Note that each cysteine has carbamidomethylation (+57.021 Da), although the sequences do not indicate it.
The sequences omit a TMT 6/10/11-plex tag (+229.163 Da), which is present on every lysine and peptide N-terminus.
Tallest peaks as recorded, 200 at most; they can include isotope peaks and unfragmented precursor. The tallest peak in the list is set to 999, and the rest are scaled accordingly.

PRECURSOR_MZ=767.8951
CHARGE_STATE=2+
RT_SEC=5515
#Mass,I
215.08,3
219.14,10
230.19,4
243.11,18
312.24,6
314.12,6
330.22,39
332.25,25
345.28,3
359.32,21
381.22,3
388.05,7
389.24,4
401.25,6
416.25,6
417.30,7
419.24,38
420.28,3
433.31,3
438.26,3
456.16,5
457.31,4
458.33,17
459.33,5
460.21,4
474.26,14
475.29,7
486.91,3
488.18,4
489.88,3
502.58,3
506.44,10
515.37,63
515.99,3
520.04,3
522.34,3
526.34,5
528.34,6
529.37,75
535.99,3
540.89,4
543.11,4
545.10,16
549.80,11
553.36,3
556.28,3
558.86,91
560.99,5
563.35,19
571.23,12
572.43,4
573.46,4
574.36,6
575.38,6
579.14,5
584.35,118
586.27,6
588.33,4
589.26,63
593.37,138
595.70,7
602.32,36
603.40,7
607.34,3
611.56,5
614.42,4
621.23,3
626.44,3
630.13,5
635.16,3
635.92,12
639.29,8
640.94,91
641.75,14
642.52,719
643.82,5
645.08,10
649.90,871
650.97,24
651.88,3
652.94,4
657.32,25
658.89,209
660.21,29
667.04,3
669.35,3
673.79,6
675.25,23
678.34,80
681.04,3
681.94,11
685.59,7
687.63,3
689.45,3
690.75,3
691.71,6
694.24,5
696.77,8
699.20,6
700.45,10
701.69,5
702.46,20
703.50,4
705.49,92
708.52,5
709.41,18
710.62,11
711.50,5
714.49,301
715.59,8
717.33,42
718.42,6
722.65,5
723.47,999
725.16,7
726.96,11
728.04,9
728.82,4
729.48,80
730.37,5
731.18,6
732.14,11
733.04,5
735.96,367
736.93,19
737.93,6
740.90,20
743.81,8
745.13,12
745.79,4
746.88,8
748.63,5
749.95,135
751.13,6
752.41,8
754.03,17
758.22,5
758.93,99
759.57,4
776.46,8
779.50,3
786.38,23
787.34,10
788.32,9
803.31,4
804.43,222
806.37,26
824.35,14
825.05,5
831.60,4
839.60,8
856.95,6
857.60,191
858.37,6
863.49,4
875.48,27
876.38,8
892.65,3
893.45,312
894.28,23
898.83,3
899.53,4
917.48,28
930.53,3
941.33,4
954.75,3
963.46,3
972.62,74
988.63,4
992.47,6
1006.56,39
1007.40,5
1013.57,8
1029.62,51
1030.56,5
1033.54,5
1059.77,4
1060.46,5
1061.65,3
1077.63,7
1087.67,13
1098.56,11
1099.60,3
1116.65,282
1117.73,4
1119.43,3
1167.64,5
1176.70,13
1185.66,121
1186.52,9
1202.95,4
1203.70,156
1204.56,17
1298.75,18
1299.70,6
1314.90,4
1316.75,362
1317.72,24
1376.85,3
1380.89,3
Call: EGLISQDGSSLEA (prob. 99%)
Formula: C61[13C]4H108N15[15N]O26
Mass error: +2.0 ppm
Share of listed intensity explained: 37%
Bonds covered: 10 of 12
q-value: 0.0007
Source protein: Zinc finger protein ubi-d4 (DPF2, Q92785)
Species: Homo sapiens
Observed mass: 1533.776 Da
Termini: one end was not made by the enzyme
Explained peaks: y3+ 332.25, b1+ 359.32, y4+ 419.24, y4+ iso1 420.28, b3+ 529.37, b4+ 642.52, y7-H2O+ 660.21, y7+ 678.34, b5+ 729.48, b5+ iso1 730.37, parent-H2O++ 758.93, y8+ 806.37, b6+ 857.60, y9-H2O+ 875.48, y9-H2O+ iso1 876.38, y9+ 893.45, y9+ iso1 894.28, b7+ 972.62, y10+ 1006.56, y10+ iso1 1007.40, b8+ 1029.62, b8+ iso1 1030.56, b9+ 1116.65, b9+ iso1 1117.73, b10-H2O+ 1185.66, b10-H2O+ iso1 1186.52, b10+ 1203.70, b10+ iso1 1204.56, b11+ 1316.75, b11+ iso1 1317.72

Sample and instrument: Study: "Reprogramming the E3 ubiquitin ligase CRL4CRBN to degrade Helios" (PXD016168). The sample derives from Homo sapiens. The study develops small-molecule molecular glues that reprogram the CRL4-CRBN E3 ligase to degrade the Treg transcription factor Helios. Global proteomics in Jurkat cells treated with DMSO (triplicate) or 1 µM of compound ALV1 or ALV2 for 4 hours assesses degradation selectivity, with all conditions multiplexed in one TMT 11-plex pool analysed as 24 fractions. Sample conditions: run type: fraction series; strain: Jurkat; material: cells; health: T-cell acute lymphoblastic leukemia cell line; time: 4 hours; tmt channels: vehicle (DMSO) x3, ALV1 1 µM, ALV2 1 µM; fraction: 16. Protein cleavage by trypsin. Instrument: Orbitrap Fusion Lumos, CID. Fragment m/z values are accurate only to about 0.5.